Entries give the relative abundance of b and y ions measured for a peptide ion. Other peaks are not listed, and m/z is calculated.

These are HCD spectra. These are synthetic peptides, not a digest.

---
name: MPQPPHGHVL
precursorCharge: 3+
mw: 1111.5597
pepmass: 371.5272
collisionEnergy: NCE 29
mass_to_charge: [756.415,745.345,659.362,562.310,491.267,441.706,425.251,378.711,368.229,357.159,330.185,281.658,231.170,132.102]
intensity: [100,1,13,12,8,3,7,24,4,2,6,3,5,16]
label: ["y7","b7","y6","y5","y9(2+)","b8(2+)","y4","y7(2+)","y3","b3","y6(2+)","y5(2+)","y2","y1"]

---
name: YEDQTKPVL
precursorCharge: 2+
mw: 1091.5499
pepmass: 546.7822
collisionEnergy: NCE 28
mass_to_charge: [961.463,929.494,862.394,800.451,765.341,685.424,637.246,557.366,536.199,481.235,465.251,456.318,431.701,408.140,400.729,383.174,343.216,328.223,293.113,231.170,132.102]
intensity: [13,24,4,100,8,15,11,27,9,8,2,21,6,21,1,1,1,46,92,6,24]
label: ["b8","y8","b7","y7","b6","y6","b5","y5","b4","b8(2+)","y8(2+)","y4","b7(2+)","b3","y7(2+)","b6(2+)","y6(2+)","y3","b2","y2","y1"]

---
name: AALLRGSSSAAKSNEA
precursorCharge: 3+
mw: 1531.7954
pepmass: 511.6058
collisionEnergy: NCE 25
mass_to_charge: [914.505,864.406,843.468,777.374,756.436,731.386,722.381,695.868,690.342,639.326,619.305,582.784,582.372,557.322,525.351,422.238,378.722,369.250,335.206,263.179,256.166,143.081]
intensity: [19,2,5,3,7,20,53,100,5,34,4,6,2,2,5,1,1,1,3,2,11,30]
label: ["b10","y9","b9","y8","b8","y15(2+)","b15(2+)","y14(2+)","y7","y13(2+)","y6","y12(2+)","b6","b12(2+)","b5","b9(2+)","b8(2+)","b4","b7(2+)","b5(2+)","b3","b2"]

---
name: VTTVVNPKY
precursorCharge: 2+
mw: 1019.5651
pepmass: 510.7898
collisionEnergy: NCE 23
mass_to_charge: [921.504,839.499,820.456,719.409,620.340,614.351,521.272,500.308,461.256,420.253,410.732,407.229,401.239,360.208,310.674,310.176,302.171,201.123,182.081]
intensity: [21,2,100,22,42,3,16,5,12,3,14,17,9,1,1,4,5,71,13]
label: ["y8","b8","y7","y6","y5","b6","y4","b5","y8(2+)","b8(2+)","y7(2+)","y3","b4","y6(2+)","y5(2+)","y2","b3","b2","y1"]

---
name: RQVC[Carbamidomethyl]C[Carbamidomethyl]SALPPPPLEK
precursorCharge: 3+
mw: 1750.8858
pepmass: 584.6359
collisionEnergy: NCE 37
mass_to_charge: [975.450,862.366,791.329,777.451,704.297,680.398,583.345,544.266,486.292,389.229,384.235,340.703,292.176,276.155,272.637,147.113]
intensity: [19,81,24,100,5,71,100,15,23,39,18,24,3,7,16,19]
label: ["b8","b7","b6","y7","b5","y6","y5","b4","y4","y7(2+)","b3","y6(2+)","y5(2+)","y2","b4(2+)","y1"]

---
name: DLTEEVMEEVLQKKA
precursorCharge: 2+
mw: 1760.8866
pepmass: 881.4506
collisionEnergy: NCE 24
mass_to_charge: [1432.735,1303.693,1288.598,1175.514,1174.650,1076.445,1075.582,947.403,944.541,836.927,823.937,818.360,815.499,767.395,716.871,687.320,686.456,652.350,588.251,587.829,587.388,474.303,459.209,346.245,330.166,229.118,218.150]
intensity: [10,15,11,32,30,23,67,23,32,34,48,15,21,100,32,52,22,20,50,5,37,36,18,43,19,27,51]
label: ["y12","y11","b11","b10","y10","b9","y9","b8","y8","b14(2+)","y14(2+)","b7","y7","y13(2+)","y12(2+)","b6","y6","y11(2+)","b5","y10(2+)","y5","y4","b4","y3","b3","b2","y2"]

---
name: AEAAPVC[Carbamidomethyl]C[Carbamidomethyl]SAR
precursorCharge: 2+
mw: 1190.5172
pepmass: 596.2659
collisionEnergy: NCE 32
mass_to_charge: [991.445,920.408,849.371,752.318,653.249,539.282,493.219,460.707,425.189,343.161,272.124,201.087,175.119]
intensity: [23,18,100,9,24,5,8,8,46,8,50,38,11]
label: ["y9","y8","y7","y6","y5","b6","y4","y8(2+)","y7(2+)","b4","b3","b2","y1"]

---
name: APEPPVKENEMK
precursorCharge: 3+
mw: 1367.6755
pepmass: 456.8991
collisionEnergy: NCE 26
mass_to_charge: [1071.550,974.498,877.445,778.376,650.281,649.326,600.800,591.314,536.279,521.239,487.752,389.692,298.140,278.153,169.097,147.113]
intensity: [5,6,1,3,5,18,7,1,100,2,12,1,4,9,6,8]
label: ["y9","y8","y7","y6","y5","y11(2+)","y10(2+)","b6","y9(2+)","y4","y8(2+)","y6(2+)","b3","y2","b2","y1"]

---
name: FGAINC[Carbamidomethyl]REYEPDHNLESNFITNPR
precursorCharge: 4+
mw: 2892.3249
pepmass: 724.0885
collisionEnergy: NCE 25
mass_to_charge: [1240.542,1204.042,1190.616,1147.500,1077.532,1073.966,1016.945,973.429,948.490,916.093,908.907,897.086,874.727,873.407,861.458,852.365,836.713,835.712,827.403,819.393,797.698,795.344,765.336,747.415,744.354,721.363,716.313,669.301,649.288,620.774,606.274,600.346,568.579,556.253,503.261,487.262,474.721,431.233,389.218,386.215,374.211,300.677,276.134,272.172,244.135,205.097,175.119]
intensity: [2,1,1,18,4,27,6,8,7,20,3,13,2,13,4,3,8,12,7,2,3,2,6,11,1,3,10,2,8,5,4,45,7,1,1,100,2,1,6,12,4,6,16,9,3,22,3]
label: ["b10","b20(2+)","y10","b19(2+)","y9","b18(2+)","b17(2+)","b16(2+)","y8","y23(3+)","b15(2+)","y22(3+)","b22(3+)","y21(3+)","y7","b14(2+)","b21(3+)","y20(3+)","y14(2+)","b7","y19(3+)","b13(2+)","b19(3+)","y6","y18(3+)","y12(2+)","b18(3+)","b11(2+)","b16(3+)","b10(2+)","b15(3+)","y5","b14(3+)","b9(2+)","b5","y4","b8(2+)","y7(2+)","b4","y3","y6(2+)","y5(2+)","b3","y2","y4(2+)","b2","y1"]

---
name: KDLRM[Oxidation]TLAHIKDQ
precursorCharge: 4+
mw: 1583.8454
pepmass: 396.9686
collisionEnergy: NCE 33
mass_to_charge: [711.378,640.341,598.334,541.792,513.314,503.282,486.257,473.263,447.915,412.735,410.220,390.198,381.202,357.213,356.193,320.674,262.103,244.129,147.076]
intensity: [7,23,7,10,12,73,47,13,22,14,5,62,7,28,28,61,24,20,100]
label: ["y6","y5","b10(2+)","b9(2+)","b4","y4","y12(3+)","b8(2+)","y11(3+)","y7(2+)","y10(3+)","y3","b6(2+)","b3","y6(2+)","y5(2+)","y2","b2","y1"]

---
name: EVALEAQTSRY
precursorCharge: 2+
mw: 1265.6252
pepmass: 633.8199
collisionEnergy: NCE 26
mass_to_charge: [1137.590,1085.559,1038.521,967.484,854.400,842.425,741.378,725.358,654.321,613.319,569.299,543.283,542.282,526.262,519.764,484.246,427.704,425.214,413.239,363.182,338.182,300.155,229.118,182.081]
intensity: [1,1,63,38,100,2,2,85,36,4,2,5,9,31,8,7,2,14,12,1,5,38,29,3]
label: ["y10","b10","y9","y8","y7","b8","b7","y6","y5","b6","y10(2+)","b10(2+)","b5","y4","y9(2+)","y8(2+)","y7(2+)","y3","b4","y6(2+)","y2","b3","b2","y1"]

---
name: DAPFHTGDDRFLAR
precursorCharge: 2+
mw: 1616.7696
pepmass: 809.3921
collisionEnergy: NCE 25
mass_to_charge: [1443.665,1050.533,956.374,841.348,777.437,751.879,716.360,669.299,662.410,594.299,568.251,246.156,175.119]
intensity: [3,2,5,7,22,100,10,2,6,4,2,1,4]
label: ["b13","y9","b9","b8","y6","y13(2+)","y12(2+)","b6","y5","y10(2+)","b5","y2","y1"]

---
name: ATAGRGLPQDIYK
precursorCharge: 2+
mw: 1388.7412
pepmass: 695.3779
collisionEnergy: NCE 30
mass_to_charge: [1243.643,1217.664,1146.627,1080.580,967.496,933.504,852.469,763.398,666.346,659.859,627.357,622.325,609.336,573.817,540.793,538.287,514.273,484.251,457.252,426.738,423.260,362.709,310.176,173.092,147.113]
intensity: [23,1,1,50,100,3,10,21,1,4,42,3,5,2,9,7,1,35,5,2,21,1,59,5,30]
label: ["b12","y11","y10","b11","b10","y8","b9","y6","y5","y12(2+)","b7","b12(2+)","y11(2+)","y10(2+)","b11(2+)","y4","b6","b10(2+)","b5","b9(2+)","y3","b8(2+)","y2","b2","y1"]